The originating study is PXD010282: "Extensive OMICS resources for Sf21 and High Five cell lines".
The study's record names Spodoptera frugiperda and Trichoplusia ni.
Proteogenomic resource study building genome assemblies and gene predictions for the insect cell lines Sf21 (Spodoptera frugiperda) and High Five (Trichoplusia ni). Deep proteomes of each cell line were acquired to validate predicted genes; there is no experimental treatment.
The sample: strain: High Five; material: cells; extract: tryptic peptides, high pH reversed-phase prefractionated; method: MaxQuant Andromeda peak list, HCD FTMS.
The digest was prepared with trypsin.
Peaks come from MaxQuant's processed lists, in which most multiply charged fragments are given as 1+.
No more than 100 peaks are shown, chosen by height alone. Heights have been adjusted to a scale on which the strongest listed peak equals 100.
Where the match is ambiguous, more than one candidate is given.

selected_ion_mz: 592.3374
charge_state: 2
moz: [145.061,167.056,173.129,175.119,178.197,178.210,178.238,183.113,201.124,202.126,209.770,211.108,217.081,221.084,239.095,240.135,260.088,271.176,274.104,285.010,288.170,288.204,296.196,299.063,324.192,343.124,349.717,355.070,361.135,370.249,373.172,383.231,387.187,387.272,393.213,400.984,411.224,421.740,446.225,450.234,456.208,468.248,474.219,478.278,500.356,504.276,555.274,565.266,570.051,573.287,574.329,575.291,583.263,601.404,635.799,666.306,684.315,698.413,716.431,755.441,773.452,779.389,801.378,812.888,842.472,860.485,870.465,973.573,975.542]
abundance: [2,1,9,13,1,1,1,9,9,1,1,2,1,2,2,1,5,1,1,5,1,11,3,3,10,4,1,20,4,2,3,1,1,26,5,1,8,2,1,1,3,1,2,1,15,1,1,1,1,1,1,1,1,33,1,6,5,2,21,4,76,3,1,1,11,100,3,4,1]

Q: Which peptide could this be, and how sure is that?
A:
1. (pyro)-QVLSGDTIVIR, very strong

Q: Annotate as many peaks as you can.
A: 145.06: internal SG | 173.13: internal LS-CO | 175.12: y1 | 183.11: a2 | 201.12: internal LS | 202.13: internal LS 13C | 211.11: b2 | 217.08: internal DT | 260.09: internal SGD | 271.18: y2-NH3 | 274.10: internal GDT | 288.20: y2 | 296.20: a3 | 324.19: b3 | 349.72: y6-H2O^2 | 361.14: internal SGDT | 370.25: y3-NH3 | 373.17: internal LSGD | 383.23: a4 | 387.19: internal GDTI | 387.27: y3 | 393.21: b4-H2O | 411.22: b4 | 421.74: y8-H2O^2 | 450.23: b5-H2O | 468.25: b5 | 478.28: y9-H2O^2 | 500.36: y4 | 565.27: b6-H2O | 601.40: y5 | 666.31: b7-H2O | 684.32: b7 | 716.43: y6 | 755.44: y7-H2O | 773.45: y7 | 779.39: b8-H2O | 842.47: y8-H2O | 860.49: y8 | 973.57: y9